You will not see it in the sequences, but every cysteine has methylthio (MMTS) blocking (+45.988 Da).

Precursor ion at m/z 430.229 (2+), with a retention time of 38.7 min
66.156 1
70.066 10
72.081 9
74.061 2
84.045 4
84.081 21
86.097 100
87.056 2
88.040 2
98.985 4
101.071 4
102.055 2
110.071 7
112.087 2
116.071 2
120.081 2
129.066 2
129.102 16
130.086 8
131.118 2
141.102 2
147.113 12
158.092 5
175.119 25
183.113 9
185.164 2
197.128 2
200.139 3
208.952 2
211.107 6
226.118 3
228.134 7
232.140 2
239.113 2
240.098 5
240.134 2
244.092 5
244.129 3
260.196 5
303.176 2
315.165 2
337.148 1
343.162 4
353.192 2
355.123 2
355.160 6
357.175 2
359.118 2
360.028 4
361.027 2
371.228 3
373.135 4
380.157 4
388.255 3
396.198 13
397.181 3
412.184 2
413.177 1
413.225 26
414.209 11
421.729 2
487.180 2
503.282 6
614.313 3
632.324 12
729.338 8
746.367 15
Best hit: LNEDQLK (90%); or LNEDQIK (5%)
I/L variants: identical fragment masses.
Mods: none; Formula: C36H62N10O14; Calculated mass: 858.4447 Da; Share of listed intensity explained: 58%; Bond coverage: 6 of 6; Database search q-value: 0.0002; Precursor neutral mass: 858.443 Da; Residues the ladder does not order: none
Peak assignments (best match): 84.045 = Imm-E-H2O; 84.081 = Imm-K-NH3; 86.097 = Imm-L/I; 87.056 = Imm-N; 88.040 = Imm-D; 101.071 = Imm-Q; 102.055 = Imm-E; 129.102 = y1-H2O; 130.086 = y1-NH3; 147.113 = y1; 200.139 = a2; 211.107 = b2-NH3; 228.134 = b2; 244.092 = int(NE); 260.196 = y2; 355.123 = int(EDQ-H2O); 357.175 = b3; 359.118 = int(NED); 371.228 = y3-NH3; 373.135 = int(EDQ); 388.255 = y3; 487.180 = int(NEDQ); 503.282 = y4; 614.313 = y5-H2O; 632.324 = y5; 729.338 = y6-NH3; 746.367 = y6

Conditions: Biological source: Saccharomyces cerevisiae. Conditions of this sample: material: whole cell lysate, affinity pulldown eluate; medium: YPD; time: mid-exponential phase. Enzyme used for proteolysis: trypsin. For these measurements the instrument was Q Exactive.